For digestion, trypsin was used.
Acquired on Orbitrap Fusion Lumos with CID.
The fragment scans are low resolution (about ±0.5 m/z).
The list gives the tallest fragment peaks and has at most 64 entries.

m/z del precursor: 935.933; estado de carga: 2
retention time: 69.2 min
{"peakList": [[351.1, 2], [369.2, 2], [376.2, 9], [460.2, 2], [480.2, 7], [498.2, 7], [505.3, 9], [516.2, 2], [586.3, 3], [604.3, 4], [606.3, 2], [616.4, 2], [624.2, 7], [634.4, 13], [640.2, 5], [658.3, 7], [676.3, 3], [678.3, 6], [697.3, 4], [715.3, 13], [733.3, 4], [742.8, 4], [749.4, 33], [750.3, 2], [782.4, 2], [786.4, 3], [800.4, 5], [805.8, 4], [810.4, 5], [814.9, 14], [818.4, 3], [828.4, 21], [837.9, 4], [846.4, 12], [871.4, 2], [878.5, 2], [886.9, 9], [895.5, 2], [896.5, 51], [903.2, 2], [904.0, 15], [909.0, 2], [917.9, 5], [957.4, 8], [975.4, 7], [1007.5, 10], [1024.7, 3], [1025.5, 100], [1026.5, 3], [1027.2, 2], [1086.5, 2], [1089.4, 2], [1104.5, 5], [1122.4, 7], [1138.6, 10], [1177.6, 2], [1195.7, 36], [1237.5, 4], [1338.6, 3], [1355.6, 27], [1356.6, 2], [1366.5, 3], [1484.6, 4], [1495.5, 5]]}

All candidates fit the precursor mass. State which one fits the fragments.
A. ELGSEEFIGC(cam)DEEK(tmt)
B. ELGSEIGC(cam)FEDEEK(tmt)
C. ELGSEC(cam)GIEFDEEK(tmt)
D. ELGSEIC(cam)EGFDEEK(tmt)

C

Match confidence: very high, 99%
What each peak is: 369.2 b4-18, 376.2 y1, 498.2 b5-18, 505.3 y2, 616.4 y3-18, 634.4 y3, 658.3 b6-18, 676.3 b6, 678.3 y9^2+, 715.3 b7-18, 733.3 b7, 742.8 y10^2+, 749.4 y4, 750.3 y4 13C, 786.4 y11^2+, 805.8 y12-18^2+, 814.9 y12^2+, 818.4 a8, 828.4 b8-18, 846.4 b8, 878.5 y5-18, 896.5 y5, 957.4 b9-18, 975.4 b9, 1007.5 y6-18, 1025.5 y6, 1026.5 y6 13C, 1104.5 b10-18, 1122.4 b10, 1138.6 y7, 1177.6 y8-18, 1195.7 y8, 1237.5 b11, 1355.6 y9, 1356.6 y9 13C, 1366.5 b12, 1484.6 y10, 1495.5 b13